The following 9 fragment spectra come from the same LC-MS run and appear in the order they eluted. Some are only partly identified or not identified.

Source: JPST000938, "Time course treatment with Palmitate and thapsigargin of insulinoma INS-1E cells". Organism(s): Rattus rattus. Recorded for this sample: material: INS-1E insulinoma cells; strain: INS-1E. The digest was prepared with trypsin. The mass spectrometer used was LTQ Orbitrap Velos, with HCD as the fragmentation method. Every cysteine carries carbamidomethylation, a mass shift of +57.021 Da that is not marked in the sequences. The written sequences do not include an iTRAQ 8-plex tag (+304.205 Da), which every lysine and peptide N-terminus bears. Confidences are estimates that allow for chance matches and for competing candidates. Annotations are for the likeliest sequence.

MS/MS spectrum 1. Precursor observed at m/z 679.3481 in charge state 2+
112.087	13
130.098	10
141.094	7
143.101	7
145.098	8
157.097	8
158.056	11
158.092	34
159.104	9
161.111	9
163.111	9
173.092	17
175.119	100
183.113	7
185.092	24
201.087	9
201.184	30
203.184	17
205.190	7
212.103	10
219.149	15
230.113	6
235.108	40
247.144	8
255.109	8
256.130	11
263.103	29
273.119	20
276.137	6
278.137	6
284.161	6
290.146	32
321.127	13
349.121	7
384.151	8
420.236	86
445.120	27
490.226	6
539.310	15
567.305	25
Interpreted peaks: 175.119 is y1 +R; 290.146 is y2 +D; 490.226 is y4 +AE; 420.236 is b1 +D; 567.305 is b2 +F; 158.092 is y1-NH3; 273.119 is y2-NH3; 539.310 is a2; 145.098 is internal TA-CO; 173.092 is internal TA; 201.087 is internal AE; 219.149 is internal FV-CO; 247.144 is internal FV; 112.087 is imm R-NH3
Proposed sequence: DFVTTAEDR, probability 99%

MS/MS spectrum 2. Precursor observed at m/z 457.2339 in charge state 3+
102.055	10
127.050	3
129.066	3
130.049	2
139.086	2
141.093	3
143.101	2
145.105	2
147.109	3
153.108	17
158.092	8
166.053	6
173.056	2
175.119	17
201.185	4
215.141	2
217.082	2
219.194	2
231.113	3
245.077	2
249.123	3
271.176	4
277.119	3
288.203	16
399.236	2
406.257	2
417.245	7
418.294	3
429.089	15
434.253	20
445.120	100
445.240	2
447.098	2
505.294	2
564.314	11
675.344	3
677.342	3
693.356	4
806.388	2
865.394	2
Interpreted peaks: 175.119 is y1 +R; 288.203 is y2 +L; 417.245 is y3 +E; 564.314 is y4 +F; 693.356 is y5 +E; 865.394 is y7 +GD; 434.253 is b1 +E; 505.294 is b2 +A; 677.342 is b4 +GD; 806.388 is b5 +E; 158.092 is y1-NH3; 271.176 is y2-NH3; 399.236 is y3-H2O; 675.344 is y5-H2O; 406.257 is a1; 102.055 is imm E
Proposed sequence: EAGDEFELR, probability 99%

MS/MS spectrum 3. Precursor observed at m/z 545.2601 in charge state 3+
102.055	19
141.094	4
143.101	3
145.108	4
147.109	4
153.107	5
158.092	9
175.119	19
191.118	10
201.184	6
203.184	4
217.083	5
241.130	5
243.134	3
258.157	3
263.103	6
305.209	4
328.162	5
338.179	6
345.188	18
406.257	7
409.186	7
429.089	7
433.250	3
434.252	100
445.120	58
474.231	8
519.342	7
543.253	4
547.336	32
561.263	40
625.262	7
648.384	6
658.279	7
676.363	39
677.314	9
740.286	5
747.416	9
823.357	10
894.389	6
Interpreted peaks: 175.119 is y1 +R; 409.186 is y3 +SM[Oxidation]; 625.262 is y5 +SE; 740.286 is y6 +D; 434.252 is b1 +E; 547.336 is b2 +I; 747.416 is b4 +EA; 158.092 is y1-NH3; 258.157 is y2-CH4SO; 345.188 is y3-CH4SO; 474.231 is y4-CH4SO; 561.263 is y5-CH4SO; 823.357 is y7-CH4SO; 894.389 is y8-CH4SO; 406.257 is a1; 519.342 is a2; 648.384 is a3; 217.083 is internal SE; 243.134 is internal IE; 263.103 is internal FD; 102.055 is imm E; 305.209 is cleaved tag
Proposed sequence: EIEAFDSESM[Oxidation]R, probability 99%

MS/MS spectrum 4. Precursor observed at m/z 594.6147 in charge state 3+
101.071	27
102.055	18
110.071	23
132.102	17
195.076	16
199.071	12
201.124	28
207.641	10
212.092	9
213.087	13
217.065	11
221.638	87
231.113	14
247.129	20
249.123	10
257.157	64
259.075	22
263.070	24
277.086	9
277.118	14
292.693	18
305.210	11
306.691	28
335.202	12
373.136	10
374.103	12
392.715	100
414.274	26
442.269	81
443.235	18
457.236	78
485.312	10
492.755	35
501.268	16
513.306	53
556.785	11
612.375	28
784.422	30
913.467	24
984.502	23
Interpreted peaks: 132.102 is y1 +I; 247.129 is y2 +D; 442.269 is b1 +H; 221.638 is b1++; 513.306 is b2 +A; 257.157 is b2++; 612.375 is b3 +V; 306.691 is b3++; 335.202 is b4++ +G; 784.422 is b5 +D; 392.715 is b5++; 913.467 is b6 +E; 457.236 is b6++; 984.502 is b7 +A; 492.755 is b7++; 556.785 is b8++ +Q; 414.274 is a1; 485.312 is a2; 249.123 is internal FE-CO; 259.075 is internal EM[Oxidation]-H2O; 263.070 is internal M[Oxidation]D; 277.086 is internal EM[Oxidation]; 277.118 is internal FE; 373.136 is internal GDEA; 101.071 is imm Q; 102.055 is imm E; 110.071 is imm H; 305.210 is cleaved tag
Proposed sequence: HAVGDEAQFEM[Oxidation]DI, probability 99%

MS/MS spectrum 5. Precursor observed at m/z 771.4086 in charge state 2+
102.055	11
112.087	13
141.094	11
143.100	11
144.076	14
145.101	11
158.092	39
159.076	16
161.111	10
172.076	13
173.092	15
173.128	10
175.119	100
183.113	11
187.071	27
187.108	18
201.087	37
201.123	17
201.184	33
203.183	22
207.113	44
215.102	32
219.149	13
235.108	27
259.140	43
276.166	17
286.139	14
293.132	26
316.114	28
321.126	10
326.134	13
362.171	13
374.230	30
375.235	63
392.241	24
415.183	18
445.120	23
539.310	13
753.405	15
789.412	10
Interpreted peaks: 175.119 is y1 +R; 276.166 is y2 +T; 375.235 is y3 +V; 789.412 is y7; 392.241 is b1 +S; 539.310 is b2 +F; 753.405 is b4 +VD; 158.092 is y1-NH3; 259.140 is y2-NH3; 286.139 is internal VDA; 316.114 is internal DAE; 362.171 is internal FVD; 415.183 is internal VDAE; 102.055 is imm E; 112.087 is imm R-NH3
Proposed sequence: SFVDAEVDVTR, probability 99%

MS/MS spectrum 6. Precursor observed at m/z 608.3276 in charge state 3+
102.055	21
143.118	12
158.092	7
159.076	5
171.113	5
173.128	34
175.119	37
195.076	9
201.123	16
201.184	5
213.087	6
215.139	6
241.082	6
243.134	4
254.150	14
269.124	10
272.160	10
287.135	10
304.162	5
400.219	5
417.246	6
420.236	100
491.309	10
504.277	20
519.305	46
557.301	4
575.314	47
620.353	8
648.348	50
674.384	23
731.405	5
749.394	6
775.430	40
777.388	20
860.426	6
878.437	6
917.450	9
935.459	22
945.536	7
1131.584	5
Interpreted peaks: 175.119 is y1 +R; 304.162 is y2 +E; 417.246 is y3 +L; 504.277 is y4 +S; 575.314 is y5 +A; 674.384 is y6 +V; 775.430 is y7 +T; 945.536 is y9 +GI; 420.236 is b1 +D; 519.305 is b2 +V; 648.348 is b3 +E; 777.388 is b4 +E; 878.437 is b5 +T; 935.459 is b6 +G; 158.092 is y1-NH3; 287.135 is y2-NH3; 400.219 is y3-NH3; 557.301 is y5-H2O; 860.426 is b5-H2O; 917.450 is b6-H2O; 1131.584 is b8-H2O; 491.309 is a2; 620.353 is a3; 749.394 is a4; 143.118 is internal GI-CO; 159.076 is internal TG; 171.113 is internal GI; 173.128 is internal TV-CO; 201.123 is internal TV; 215.139 is internal IT; 243.134 is internal LE; 254.150 is internal TGI-H2O; 272.160 is internal TGI; 102.055 is imm E
Proposed sequence: DVEETGITVASLER, probability 99%

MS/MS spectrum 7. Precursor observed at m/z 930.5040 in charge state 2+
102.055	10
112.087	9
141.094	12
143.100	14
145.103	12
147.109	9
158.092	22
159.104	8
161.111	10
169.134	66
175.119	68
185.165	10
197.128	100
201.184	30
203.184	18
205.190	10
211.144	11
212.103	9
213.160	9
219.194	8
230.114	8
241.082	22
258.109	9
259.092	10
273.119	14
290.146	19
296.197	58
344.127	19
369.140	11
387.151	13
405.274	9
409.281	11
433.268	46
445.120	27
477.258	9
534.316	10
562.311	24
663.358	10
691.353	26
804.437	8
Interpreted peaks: 175.119 is y1 +R; 290.146 is y2 +D; 433.268 is b1 +Q; 562.311 is b2 +E; 691.353 is b3 +E; 804.437 is b4 +I; 158.092 is y1-NH3; 273.119 is y2-NH3; 405.274 is a1; 534.316 is a2; 663.358 is a3; 212.103 is internal AAS-H2O; 230.114 is internal AAS; 296.197 is internal PVV; 409.281 is internal IPVV; 102.055 is imm E; 112.087 is imm R-NH3
Proposed sequence: QEEIPVVIAASEDR, probability 90%

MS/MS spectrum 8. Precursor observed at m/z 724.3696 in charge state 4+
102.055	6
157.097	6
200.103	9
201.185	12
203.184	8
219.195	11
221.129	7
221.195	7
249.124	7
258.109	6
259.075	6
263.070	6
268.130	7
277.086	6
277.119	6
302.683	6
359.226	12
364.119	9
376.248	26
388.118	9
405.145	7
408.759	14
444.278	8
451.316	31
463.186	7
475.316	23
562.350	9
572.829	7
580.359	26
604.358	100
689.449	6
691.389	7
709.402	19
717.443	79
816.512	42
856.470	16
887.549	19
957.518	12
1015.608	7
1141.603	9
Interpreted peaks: 451.316 is y1 +K; 580.359 is y2 +E; 709.402 is y3 +E; 856.470 is y4 +F; 957.518 is y5 +T; 1141.603 is y7 +PS; 376.248 is b1 +A; 475.316 is b2 +V; 604.358 is b3 +E; 717.443 is b4 +I; 816.512 is b5 +V; 887.549 is b6 +A; 1015.608 is b7 +Q; 562.350 is y2-H2O; 691.389 is y3-H2O; 689.449 is a4; 200.103 is internal AQ; 221.129 is internal TF-CO; 249.124 is internal TF; 258.109 is internal QE; 259.075 is internal EM[Oxidation]-H2O; 263.070 is internal DM[Oxidation]; 277.086 is internal EM[Oxidation]; 277.119 is internal FE; 364.119 is internal TDM[Oxidation]; 405.145 is internal QEM[Oxidation]; 463.186 is internal M[Oxidation]VTD; 102.055 is imm E
Proposed sequence: AVEIVAQEM[Oxidation]VTDM[Oxidation]PSTFEEK, probability 99%

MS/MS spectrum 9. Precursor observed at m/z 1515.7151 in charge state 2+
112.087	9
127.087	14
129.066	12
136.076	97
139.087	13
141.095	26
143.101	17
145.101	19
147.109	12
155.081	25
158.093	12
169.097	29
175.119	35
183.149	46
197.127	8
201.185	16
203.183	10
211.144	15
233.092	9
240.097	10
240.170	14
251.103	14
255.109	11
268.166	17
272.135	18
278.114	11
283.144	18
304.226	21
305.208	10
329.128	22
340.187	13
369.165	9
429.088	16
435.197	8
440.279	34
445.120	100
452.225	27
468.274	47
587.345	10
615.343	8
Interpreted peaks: 175.119 is y1 +R; 452.225 is y3 +YN; 468.274 is b1 +Y; 615.343 is b2 +F; 158.093 is y1-NH3; 272.135 is y2-NH3; 435.197 is y3-NH3; 440.279 is a1; 587.345 is a2; 268.166 is internal PAV; 278.114 is internal GYG; 329.128 is internal CPA; 340.187 is internal PIE; 112.087 is imm R-NH3; 136.076 is imm Y; 305.208 is cleaved tag
Proposed sequence: YFYDQCPAVAGYGPIEQLSDYNR, probability 60%